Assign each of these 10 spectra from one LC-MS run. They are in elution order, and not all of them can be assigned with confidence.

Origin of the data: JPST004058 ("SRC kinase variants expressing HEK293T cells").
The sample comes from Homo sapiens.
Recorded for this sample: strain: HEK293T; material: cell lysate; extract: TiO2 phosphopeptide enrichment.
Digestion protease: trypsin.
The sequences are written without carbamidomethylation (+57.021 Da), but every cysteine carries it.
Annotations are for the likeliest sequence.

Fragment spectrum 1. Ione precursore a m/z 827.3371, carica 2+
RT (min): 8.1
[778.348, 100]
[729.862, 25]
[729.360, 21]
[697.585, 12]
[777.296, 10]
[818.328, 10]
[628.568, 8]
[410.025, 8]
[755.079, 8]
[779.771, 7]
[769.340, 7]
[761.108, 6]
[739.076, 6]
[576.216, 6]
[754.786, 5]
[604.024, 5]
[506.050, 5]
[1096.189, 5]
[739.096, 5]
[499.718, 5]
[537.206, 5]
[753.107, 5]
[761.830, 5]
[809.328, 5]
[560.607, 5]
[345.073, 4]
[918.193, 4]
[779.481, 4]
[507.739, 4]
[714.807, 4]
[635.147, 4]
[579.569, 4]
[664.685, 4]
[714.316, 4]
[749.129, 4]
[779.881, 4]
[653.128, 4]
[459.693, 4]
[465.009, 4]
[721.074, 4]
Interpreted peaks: 778.348: parent-98^2, 818.328: parent-18^2, 507.739: b10-98^2
First choice: S(ph)RSGSQGRTDS(ph)VEK - 0.25; SRS(ph)GSQGRTDS(ph)VEK - 0.15; SRSGS(ph)QGRTDS(ph)VEK - 0.10

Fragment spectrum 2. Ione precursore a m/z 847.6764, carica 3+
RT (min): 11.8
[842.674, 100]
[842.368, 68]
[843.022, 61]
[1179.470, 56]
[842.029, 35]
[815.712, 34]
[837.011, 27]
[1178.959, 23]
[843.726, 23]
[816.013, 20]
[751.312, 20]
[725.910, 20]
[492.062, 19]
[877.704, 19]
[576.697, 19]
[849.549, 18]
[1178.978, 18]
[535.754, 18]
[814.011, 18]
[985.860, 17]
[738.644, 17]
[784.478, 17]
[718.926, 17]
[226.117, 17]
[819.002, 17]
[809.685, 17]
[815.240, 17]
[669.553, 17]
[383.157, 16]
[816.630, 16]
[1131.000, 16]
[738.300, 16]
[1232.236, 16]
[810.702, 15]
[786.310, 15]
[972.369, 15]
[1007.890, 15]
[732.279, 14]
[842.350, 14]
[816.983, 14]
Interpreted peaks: 1179.470: y23^2+i, 1178.959: y23^2, 751.312: y14-98^2, 786.310: y23^3, 972.369: y18^2, 1007.890: y19^2
First choice: SPPASSAASADQHSQSGSSS(ph)DNTER - 0.15; SPPASSAASADQHSQSGSS(ph)SDNTER - 0.10; SPPASSAASADQHSQSGS(ph)SSDNTER - 0.10; SPPASSAASADQHSQS(ph)GSSSDNTER - 0.10

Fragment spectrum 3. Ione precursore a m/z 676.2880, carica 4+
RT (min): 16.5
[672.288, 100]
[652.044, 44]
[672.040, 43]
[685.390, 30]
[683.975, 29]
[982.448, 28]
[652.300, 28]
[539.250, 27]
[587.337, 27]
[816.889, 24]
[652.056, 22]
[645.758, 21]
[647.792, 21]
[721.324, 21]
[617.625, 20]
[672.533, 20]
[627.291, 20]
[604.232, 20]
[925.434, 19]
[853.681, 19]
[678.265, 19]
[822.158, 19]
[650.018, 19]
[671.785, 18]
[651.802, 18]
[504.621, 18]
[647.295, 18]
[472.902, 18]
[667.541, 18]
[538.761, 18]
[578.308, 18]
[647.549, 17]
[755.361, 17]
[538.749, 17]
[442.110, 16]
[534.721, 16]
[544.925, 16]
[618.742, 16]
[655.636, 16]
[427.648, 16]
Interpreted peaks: 672.288: parent-17^4+i, 672.040: parent-17^4, 982.448: y18^2, 652.300: y12^2, 816.889: y15^2, 652.056: parent-98^4+i, 672.533: parent-17^4+2i, 671.785: parent-18^4, 651.802: parent-98^4, 472.902: y13^3, 544.925: y15^3, 427.648: b7^2
First choice: QRGS(ph)ETDTDSEIHESASDKDSLSK - 0.20; QRGSET(ph)DTDSEIHESASDKDSLSK - 0.10; QRGSETDTDSEIHESASDKDSLS(ph)K - 0.05; QRGSETDTDSEIHESASDKDS(ph)LSK - 0.05

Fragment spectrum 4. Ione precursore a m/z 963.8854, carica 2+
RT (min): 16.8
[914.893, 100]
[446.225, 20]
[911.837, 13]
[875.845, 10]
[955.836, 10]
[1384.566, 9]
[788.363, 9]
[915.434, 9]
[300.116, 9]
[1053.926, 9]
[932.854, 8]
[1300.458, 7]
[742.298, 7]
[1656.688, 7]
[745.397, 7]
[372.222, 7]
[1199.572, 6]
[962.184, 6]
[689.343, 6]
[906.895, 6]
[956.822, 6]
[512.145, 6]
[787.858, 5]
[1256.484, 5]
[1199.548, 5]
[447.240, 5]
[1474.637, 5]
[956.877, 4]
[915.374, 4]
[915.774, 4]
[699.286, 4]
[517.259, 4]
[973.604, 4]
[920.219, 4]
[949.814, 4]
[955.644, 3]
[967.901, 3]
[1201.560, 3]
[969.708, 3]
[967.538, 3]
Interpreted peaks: 914.893: parent-98^2, 446.225: y4, 512.145: b5, 1199.548: y11, 517.259: y5
First choice: GS(ph)ETGSETHESDLAPSDK - 0.25; GSETGS(ph)ETHESDLAPSDK - 0.10; GSET(ph)GSETHESDLAPSDK - 0.10; GSETGSETHES(ph)DLAPSDK - 0.05

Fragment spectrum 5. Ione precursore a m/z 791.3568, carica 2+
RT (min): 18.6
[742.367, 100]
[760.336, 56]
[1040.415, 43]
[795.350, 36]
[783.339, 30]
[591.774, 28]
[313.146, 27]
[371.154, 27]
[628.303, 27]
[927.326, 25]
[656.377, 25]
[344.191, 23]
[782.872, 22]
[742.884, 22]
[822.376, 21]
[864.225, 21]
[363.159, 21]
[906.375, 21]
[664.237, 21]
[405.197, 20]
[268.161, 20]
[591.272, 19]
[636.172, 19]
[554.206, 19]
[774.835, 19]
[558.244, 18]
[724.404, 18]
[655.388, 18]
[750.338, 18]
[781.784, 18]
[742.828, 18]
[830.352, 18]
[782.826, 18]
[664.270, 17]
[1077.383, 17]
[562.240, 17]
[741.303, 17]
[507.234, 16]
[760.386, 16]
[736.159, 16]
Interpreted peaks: 742.367: parent-98^2, 760.336: y6, 1040.415: y8, 927.326: y7, 822.376: b7, 405.197: y3, 268.161: b3-17, 724.404: b7-98
First choice: GKVEQLS(ph)PEEEEK - 0.90
Formula: C63H105N16O29P; Bond coverage: 4 of 12; Protein match: Protein c-Fos (FOS, P01100); Taxon: Homo sapiens

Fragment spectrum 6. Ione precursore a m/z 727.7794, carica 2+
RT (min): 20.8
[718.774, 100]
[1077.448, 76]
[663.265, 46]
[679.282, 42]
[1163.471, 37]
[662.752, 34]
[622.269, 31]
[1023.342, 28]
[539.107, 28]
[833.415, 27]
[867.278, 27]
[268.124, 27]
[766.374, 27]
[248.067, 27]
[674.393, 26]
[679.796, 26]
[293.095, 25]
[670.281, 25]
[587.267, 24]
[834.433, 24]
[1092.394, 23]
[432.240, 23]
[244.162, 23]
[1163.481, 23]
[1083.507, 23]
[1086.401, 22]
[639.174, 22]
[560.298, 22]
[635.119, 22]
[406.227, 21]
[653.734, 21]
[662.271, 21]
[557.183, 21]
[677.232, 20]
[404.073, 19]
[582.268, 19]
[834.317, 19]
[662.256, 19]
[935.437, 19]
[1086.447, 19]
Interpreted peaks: 718.774: parent-18^2, 833.415: y7, 432.240: y4, 244.162: y2, 1163.481: y9, 560.298: y5, 653.734: y10-17^2, 662.256: y10^2
First choice: MCSY(ph)CLQTSPK - 0.75; MCS(ph)YCLQTSPK - 0.20
Protein match: Zinc finger MYM-type protein 4 (ZMYM4, Q5VZL5); Taxon: Homo sapiens

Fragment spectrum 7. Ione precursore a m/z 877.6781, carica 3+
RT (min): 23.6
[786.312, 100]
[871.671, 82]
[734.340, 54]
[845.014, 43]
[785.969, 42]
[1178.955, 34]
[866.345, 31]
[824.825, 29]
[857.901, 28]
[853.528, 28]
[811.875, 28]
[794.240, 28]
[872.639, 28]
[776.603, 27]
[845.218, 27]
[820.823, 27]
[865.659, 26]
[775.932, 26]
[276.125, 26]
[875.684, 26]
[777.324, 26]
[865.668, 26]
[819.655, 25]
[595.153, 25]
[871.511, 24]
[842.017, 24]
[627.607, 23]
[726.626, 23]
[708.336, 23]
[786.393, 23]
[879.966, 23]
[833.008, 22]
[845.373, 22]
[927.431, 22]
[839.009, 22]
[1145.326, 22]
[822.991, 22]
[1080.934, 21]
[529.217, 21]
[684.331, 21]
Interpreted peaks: no assignments
First choice: unidentified

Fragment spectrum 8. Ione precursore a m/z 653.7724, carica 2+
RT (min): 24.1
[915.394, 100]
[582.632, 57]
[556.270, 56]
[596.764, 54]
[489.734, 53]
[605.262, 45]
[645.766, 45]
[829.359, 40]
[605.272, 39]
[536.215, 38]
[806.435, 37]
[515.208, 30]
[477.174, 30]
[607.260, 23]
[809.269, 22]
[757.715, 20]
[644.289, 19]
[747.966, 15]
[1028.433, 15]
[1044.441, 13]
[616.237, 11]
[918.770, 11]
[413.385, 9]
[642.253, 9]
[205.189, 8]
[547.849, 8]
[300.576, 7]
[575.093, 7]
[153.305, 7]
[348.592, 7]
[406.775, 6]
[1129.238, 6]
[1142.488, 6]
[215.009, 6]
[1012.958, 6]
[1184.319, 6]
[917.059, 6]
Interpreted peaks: 915.394: y7, 477.174: y3, 1044.441: y8, 616.237: b5
First choice: DFESHITSY(ph)K - 0.90
Formula: C55H80N13O22P; Bond coverage: 4 of 9

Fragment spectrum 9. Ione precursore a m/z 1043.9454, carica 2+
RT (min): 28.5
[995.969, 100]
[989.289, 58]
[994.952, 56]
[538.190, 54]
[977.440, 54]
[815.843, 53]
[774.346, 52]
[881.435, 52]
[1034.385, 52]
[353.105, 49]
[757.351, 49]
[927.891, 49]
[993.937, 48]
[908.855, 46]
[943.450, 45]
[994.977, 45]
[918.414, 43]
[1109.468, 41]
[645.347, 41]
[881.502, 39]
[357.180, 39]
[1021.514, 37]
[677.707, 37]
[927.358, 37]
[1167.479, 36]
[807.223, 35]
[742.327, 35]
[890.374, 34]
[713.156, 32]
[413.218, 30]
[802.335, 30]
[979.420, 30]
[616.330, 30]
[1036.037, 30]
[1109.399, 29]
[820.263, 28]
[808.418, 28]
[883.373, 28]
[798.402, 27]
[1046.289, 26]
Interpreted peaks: 994.952: parent-98^2, 881.435: b10-98, 645.347: y5, 357.180: b4, 979.420: b10, 883.373: y7, 798.402: b9
First choice: TPASTPVSGT(ph)PQAS(ph)PMIER - 0.30; TPASTPVS(ph)GTPQAS(ph)PMIER - 0.20; T(ph)PASTPVSGTPQAS(ph)PMIER - 0.15; TPAST(ph)PVSGTPQAS(ph)PMIER - 0.15
Protein match: BAR/IMD domain-containing adapter protein 2-like 1 (BAIAP2L1, Q9UHR4); Taxon: Homo sapiens

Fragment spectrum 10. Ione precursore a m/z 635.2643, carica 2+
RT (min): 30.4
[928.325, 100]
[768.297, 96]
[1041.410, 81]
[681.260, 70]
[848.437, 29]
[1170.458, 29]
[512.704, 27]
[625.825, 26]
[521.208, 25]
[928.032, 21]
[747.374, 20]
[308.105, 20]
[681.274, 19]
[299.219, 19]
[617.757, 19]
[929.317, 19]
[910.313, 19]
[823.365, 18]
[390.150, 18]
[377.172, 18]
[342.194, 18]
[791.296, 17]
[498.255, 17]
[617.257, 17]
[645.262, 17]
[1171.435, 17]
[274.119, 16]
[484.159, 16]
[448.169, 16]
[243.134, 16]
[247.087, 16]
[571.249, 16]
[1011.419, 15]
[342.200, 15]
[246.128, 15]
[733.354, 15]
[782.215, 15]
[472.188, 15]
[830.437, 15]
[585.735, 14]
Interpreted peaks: 928.325: y7, 768.297: y6, 1041.410: y8, 681.260: y5, 1170.458: y9, 512.704: y8-17^2, 521.208: y8^2, 910.313: y7-18, 823.365: b7, 390.150: y2, 274.119: int. LC, 243.134: int. EL, 571.249: b5-18, 342.200: b3, 246.128: int. LC-28, 585.735: y9^2
First choice: VELCSFSGY(ph)K - 0.99
Formula: C53H81N12O20PS; Bond coverage: 7 of 9; Protein match: Large ribosomal subunit protein eL24 (RPL24, P83731); Taxon: Homo sapiens